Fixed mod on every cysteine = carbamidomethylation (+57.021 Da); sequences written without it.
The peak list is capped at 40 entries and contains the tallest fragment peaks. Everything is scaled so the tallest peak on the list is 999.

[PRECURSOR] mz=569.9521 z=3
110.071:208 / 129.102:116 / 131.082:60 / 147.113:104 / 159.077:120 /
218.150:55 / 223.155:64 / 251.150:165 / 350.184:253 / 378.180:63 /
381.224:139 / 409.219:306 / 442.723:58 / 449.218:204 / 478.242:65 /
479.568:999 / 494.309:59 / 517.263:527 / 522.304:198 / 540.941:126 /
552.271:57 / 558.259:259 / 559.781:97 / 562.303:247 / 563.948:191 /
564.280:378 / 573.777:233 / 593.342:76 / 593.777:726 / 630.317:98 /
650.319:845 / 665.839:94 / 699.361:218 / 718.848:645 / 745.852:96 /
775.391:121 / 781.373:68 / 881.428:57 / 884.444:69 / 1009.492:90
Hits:
1. SALHLACAGQHLACAK	99%
Modified residues: only the fixed ones
Share of listed intensity explained: 98%
Backbone bonds with an ion: 15 of 15
Measured neutral mass: 1706.834 Da
Order not fixed by the main ion series: none
Peak assignments:
110.071:208 <imm H> / 129.102:116 <y1-H2O> / 131.082:60 <a2> / 147.113:104 <y1> / 159.077:120 <b2> /
218.150:55 <y2> / 223.155:64 <internal LH-CO> / 251.150:165 <internal LH> / 350.184:253 <y6++> / 378.180:63 <y3> /
381.224:139 <a4> / 409.219:306 <b4> / 442.723:58 <y8++> / 449.218:204 <y4> / 478.242:65 <y9++> /
479.568:999 <y13+++> / 494.309:59 <a5> / 517.263:527 <y14+++> / 522.304:198 <b5> / 540.941:126 <y15+++> /
552.271:57 <none> / 558.259:259 <y10++> / 559.781:97 <none> / 562.303:247 <y5> / 563.948:191 <parent-H2O+++> /
564.280:378 <parent-NH3+++> / 573.777:233 <b11++> / 593.342:76 <b6> / 593.777:726 <y11++> / 630.317:98 <b12++> /
650.319:845 <y12++> / 665.839:94 <b13++> / 699.361:218 <y6> / 718.848:645 <y13++> / 745.852:96 <b14++> /
775.391:121 <y14++> / 781.373:68 <b15++> / 881.428:57 <b9> / 884.444:69 <y8> / 1009.492:90 <b10>

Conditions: Recorded for this sample: run type: standard. Fragment ions were generated by HCD. Source: synthetic peptides.